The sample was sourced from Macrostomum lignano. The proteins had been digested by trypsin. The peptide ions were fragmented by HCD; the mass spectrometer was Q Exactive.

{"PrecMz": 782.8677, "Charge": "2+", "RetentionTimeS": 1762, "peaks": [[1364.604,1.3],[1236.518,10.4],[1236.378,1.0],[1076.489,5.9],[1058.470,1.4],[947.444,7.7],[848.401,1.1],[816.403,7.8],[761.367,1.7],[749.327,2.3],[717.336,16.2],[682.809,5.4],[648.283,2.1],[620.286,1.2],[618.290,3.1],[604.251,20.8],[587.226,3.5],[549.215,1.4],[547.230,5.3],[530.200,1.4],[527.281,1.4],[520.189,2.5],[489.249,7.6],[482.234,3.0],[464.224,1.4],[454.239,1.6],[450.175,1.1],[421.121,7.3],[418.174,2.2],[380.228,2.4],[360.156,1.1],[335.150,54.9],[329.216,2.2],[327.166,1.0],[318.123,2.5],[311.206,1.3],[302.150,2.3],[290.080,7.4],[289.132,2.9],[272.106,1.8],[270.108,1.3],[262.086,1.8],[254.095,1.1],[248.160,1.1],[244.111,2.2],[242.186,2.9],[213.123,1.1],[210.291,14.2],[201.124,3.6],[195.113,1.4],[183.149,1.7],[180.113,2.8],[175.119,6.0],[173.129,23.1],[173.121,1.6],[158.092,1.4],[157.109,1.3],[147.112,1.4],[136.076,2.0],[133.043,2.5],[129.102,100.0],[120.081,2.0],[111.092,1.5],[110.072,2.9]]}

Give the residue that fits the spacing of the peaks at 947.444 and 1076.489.
gap=129.045; residue=glutamate (E); residue mass=129.043

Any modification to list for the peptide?
Yes, modified as follows: carbamidomethylation on C4 and carbamidomethylation on C12.

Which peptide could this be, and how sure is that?
SLKC[+57.0215]EMVLGPDC[+57.0215]R
ID confidence: 0.99
Also possible: none found

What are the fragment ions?
y2 = 335.150 | a2 = 173.129 | y5 = 604.251 | y6 = 717.336 | y10 = 1236.518 | y7 = 816.403 | y8 = 947.444 | b4 = 489.249 | C[+57.0215]E internal = 290.080 | C[+57.0215]EM internal = 421.121 | y1 = 175.119 | y9 = 1076.489 | y11++ = 682.809 | y4 = 547.230 | b2 = 201.124 | y5-NH3 = 587.226 | b5 = 618.290 | LK internal = 242.186 | KC[+57.0215] internal = 289.132 | C[+57.0215]EMV internal = 520.189 | y2-NH3 = 318.123 | imm(C(cam)) = 133.043 | b6 = 749.327 | b3 = 329.216 | KC[+57.0215]E internal = 418.174 | C[+57.0215]E-CO internal = 262.086 | y1-NH3 = 158.092 | y4-NH3 = 530.200 | KC[+57.0215]EM internal = 549.215 | y9-H2O = 1058.470 | GPD internal = 270.108 | y1-H2O = 157.109 | b3-H2O = 311.206 | y11 = 1364.604 | b7 = 848.401 | y3 = 450.175 | EMV internal = 360.156